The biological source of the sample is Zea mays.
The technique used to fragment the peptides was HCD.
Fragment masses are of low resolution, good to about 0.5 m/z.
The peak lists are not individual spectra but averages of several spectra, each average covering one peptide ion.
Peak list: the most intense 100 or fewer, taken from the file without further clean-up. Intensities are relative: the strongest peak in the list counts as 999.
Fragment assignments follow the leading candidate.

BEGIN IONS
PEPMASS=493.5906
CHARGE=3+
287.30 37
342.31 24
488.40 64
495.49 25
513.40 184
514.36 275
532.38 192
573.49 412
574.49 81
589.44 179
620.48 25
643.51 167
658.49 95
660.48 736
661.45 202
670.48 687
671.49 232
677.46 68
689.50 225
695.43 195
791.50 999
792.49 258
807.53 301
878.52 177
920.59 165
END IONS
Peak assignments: 513.40 = y8++, 514.36 = y4-NH3, 677.46 = y5-NH3, 791.50 = y6, 792.49 = y6 M+1, 878.52 = y7
Hits:
#1 RPSLFSPYQMPR, probability 90%
PTMs: none
Formula: C67H103N19O17S
Monoisotopic mass: 1477.7500 Da
Explained intensity: 33%
Bonds covered: 3 of 11
Stretches of unproven order: R1-L4, P7-R12